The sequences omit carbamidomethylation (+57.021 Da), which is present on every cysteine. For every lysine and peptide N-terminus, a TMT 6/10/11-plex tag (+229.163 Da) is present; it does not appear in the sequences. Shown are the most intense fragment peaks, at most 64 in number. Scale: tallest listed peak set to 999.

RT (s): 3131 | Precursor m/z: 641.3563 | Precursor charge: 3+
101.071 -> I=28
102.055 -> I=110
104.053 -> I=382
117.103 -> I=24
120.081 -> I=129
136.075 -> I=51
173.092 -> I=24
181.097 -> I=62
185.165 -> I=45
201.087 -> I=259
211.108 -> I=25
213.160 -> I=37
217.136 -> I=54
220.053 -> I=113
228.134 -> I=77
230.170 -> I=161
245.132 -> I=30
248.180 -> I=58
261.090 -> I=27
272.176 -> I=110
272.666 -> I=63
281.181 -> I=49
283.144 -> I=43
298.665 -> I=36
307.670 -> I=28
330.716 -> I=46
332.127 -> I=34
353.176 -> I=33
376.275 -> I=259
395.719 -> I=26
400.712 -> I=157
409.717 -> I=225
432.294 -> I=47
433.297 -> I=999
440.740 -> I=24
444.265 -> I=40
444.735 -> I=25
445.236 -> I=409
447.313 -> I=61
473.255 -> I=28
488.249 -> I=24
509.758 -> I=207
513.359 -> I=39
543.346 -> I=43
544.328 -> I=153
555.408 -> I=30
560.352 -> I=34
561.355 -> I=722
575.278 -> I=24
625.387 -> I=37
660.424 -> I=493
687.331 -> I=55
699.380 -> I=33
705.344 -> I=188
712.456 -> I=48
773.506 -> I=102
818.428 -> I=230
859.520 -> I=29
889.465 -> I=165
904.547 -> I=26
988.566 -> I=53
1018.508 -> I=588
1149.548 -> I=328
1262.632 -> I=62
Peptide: VDCTLAEMIVQGK (high, 99%)
Modified residues: only the fixed ones; Monoisotopic mass: 1921.0419 Da; Mass error: +2.7 ppm; Share of listed intensity explained: 72%; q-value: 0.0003; Species: Oceanidesulfovibrio marinus; Measured neutral mass: 1921.047 Da
Fragment annotation:
imm(Q) 101.07
imm(E) 102.06
imm(M) 104.05
int. AE-28 173.09
int. IV-28 185.17
int. AE 201.09
int. IV 213.16
int. MI-28 217.14
int. VQ 228.13
tag ion 230.17
int. MI 245.13
int. EM 261.09
y3-17^2 272.67
y3^2 281.18
y4^2 330.72
int. AEM 332.13
y1 376.28
y2 433.30
b2 444.27
y3-18 543.35
y3-17 544.33
y3 561.36
y4 660.42
b4-18 687.33
b4 705.34
y5 773.51
b5 818.43
b6 889.47
y6 904.55
b7 1018.51
b8 1149.55
b9 1262.63

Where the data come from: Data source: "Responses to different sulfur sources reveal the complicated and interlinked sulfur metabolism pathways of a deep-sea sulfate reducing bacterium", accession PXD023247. Sample species: Oceanidesulfovibrio marinus. The sample: run type: fraction series; strain: CS1; material: cells. The proteins had been digested by trypsin. Fragment spectra were generated by HCD and measured on Q Exactive Plus.